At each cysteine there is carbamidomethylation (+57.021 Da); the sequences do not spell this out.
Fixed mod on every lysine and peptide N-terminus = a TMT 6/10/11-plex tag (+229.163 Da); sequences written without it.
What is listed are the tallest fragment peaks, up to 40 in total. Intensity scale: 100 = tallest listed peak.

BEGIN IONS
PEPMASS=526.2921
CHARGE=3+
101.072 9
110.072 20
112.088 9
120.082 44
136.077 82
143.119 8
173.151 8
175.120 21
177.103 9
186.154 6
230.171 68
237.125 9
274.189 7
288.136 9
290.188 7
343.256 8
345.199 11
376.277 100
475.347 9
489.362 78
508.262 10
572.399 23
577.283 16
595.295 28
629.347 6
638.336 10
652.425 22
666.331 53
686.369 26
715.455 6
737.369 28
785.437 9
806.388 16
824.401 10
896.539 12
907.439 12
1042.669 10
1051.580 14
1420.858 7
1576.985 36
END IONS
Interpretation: DYSAASTYLK [99%]
Modified residues: only the fixed ones | Elemental formula: C66[13C]8H115N13[15N]2O22 | Bonds covered: 9 of 9 | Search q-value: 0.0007 | Organism: Cupriavidus necator | Observed mass: 1575.854 Da | Termini: one end was not made by the enzyme | Stretches of unproven order: none
Marked peaks: 136.08 = imm(Y) | 230.17 = tag ion | 345.20 = b1+ | 376.28 = y1+ | 489.36 = y2+ | 508.26 = b2+ | 577.28 = b3-H2O+ | 595.30 = b3+ | 638.34 = a4+ | 652.43 = y3+ | 666.33 = b4+ | 737.37 = b5+ | 806.39 = b6-H2O+ | 824.40 = b6+ | 907.44 = b7-H2O+

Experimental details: Sample source (organism): Cupriavidus necator H16. Sample details: strain: H16; material: cells. The protein sample was treated with trypsin for digestion. The instrument in this experiment was Q Exactive. Multiply charged fragments may be listed at their singly charged m/z, since the data were charge-deconvoluted.